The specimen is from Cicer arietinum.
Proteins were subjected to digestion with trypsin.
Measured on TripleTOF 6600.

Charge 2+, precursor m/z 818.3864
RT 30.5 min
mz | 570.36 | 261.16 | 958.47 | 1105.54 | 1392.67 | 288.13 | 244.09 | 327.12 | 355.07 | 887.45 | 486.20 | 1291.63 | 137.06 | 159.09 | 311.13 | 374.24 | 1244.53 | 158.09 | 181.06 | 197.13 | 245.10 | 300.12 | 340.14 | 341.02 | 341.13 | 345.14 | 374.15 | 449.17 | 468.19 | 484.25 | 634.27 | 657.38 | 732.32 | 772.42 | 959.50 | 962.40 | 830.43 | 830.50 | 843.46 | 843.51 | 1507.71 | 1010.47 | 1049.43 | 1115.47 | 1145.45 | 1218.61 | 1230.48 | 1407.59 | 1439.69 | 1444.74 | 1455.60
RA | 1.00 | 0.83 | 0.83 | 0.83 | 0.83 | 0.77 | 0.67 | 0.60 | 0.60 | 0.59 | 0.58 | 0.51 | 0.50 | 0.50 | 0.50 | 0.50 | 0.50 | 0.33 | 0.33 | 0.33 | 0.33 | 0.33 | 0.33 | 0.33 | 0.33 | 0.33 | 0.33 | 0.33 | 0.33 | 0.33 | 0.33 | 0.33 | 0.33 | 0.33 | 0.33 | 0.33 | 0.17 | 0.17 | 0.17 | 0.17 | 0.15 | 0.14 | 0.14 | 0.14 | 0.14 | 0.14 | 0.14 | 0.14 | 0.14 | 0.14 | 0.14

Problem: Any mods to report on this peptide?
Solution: None.

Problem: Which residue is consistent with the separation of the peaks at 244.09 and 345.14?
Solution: That is a gap of 101.05, so it matches threonine (T) (residue mass 101.05).

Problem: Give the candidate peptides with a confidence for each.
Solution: QDTWFADDSPVINK
Confidence: high, 99%

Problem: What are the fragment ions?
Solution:
261.16 y2+
374.24 y3+
570.36 y5+
772.42 y7+
887.45 y8+
958.47 y9+
1105.54 y10+
1291.63 y11+
1392.67 y12+
1507.71 y13+
244.09 b2+
345.14 b3+
327.12 b3-H2O+
1145.45 b10-H2O+
1244.53 b11-H2O+
197.13 internal PV
288.13 internal TW
300.12 internal DSP
449.17 internal FADD
159.09 immonium W

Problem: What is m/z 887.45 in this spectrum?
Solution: m/z 887.45 represents y8+, namely the last 8 residues (DDSPVINK), charge 1+.

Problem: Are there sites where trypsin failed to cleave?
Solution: Missed cleavages: none.

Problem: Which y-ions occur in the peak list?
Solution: y2, y3, y5, y7, y8, y9, y10, y11, y12 and y13.